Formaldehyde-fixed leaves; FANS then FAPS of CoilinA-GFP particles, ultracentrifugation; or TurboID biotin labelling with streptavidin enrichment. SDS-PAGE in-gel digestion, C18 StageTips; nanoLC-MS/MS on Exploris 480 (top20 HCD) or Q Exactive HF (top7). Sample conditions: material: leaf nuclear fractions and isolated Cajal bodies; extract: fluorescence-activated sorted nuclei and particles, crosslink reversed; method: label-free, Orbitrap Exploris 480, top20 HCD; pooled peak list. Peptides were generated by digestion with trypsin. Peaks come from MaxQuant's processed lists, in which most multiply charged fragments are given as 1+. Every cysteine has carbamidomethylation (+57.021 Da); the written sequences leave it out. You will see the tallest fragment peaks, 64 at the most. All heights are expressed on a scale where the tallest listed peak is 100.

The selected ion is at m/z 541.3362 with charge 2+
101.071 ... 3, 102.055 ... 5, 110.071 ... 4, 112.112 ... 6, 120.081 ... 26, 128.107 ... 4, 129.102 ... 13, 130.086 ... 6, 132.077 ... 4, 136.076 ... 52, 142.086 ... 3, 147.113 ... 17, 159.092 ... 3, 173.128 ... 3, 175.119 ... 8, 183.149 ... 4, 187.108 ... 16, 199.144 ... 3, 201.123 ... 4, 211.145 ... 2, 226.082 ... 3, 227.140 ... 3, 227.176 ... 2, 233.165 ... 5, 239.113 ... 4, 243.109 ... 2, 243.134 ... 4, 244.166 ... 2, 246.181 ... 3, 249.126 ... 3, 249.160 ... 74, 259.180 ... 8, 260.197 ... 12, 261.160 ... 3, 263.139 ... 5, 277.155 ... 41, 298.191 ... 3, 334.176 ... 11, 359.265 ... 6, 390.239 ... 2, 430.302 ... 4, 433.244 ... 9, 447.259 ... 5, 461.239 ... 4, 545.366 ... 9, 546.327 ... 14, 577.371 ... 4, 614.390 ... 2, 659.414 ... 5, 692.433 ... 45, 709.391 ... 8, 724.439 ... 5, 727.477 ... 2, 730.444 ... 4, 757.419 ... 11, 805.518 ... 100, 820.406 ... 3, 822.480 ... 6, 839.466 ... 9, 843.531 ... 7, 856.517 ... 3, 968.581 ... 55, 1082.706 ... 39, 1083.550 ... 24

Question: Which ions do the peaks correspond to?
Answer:
  147.11 y1
  260.20 y2
  359.27 y3
  692.43 y6
  805.52 y7
  968.58 y8
  277.16 b2
  390.24 b3
  822.48 b7
  129.10 y1-H2O
  130.09 y1-NH3
  249.16 a2
  334.18 LYG internal
  433.24 YGLV internal
  447.26 LYGL internal
  136.08 immonium Y

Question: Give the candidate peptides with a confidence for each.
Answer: LYLYGLVLK (prob. 99%)

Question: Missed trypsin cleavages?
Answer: No missed sites.

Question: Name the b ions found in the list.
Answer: b2, b3 and b7.

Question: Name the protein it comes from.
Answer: Anaphase-promoting complex subunit 8 (LOC104247400, A0A1U7YEZ4, Nicotiana sylvestris), residues 189 to 197; number of other genes with the same peptide: 2.